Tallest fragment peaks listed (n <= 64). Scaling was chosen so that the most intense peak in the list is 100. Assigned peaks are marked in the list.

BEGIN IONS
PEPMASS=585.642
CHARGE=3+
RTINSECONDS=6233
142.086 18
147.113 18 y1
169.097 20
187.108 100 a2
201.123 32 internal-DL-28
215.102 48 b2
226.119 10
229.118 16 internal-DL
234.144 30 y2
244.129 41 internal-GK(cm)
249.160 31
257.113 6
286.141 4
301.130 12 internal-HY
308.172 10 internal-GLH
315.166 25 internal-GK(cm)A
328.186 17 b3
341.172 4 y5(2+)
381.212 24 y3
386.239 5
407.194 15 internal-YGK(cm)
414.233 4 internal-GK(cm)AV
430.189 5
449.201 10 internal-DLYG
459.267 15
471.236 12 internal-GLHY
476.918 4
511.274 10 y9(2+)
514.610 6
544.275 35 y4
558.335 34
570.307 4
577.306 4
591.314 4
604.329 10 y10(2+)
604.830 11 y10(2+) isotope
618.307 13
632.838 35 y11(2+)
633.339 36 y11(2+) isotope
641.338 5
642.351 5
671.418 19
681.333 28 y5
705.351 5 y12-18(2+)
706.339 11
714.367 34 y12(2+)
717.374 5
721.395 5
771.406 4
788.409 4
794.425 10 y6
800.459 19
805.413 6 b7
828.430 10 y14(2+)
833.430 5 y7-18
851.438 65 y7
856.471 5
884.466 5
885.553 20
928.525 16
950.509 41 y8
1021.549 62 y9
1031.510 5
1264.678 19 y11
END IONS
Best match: VDLYGK(cm)AVGLHYFSK
P(correct): 0.75
Neutral mass: 1753.904 Da

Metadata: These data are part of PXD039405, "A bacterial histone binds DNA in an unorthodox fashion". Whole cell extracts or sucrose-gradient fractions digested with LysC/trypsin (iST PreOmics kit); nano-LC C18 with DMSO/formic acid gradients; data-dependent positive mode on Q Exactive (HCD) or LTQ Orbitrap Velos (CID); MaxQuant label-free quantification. The sample: organism: Bdellovibrio bacteriovorus; material: cells; extract: whole cell extract; method: Q Exactive, HCD, 120 min gradient. The proteins had been digested by trypsin. Fragmentation was carried out by HCD.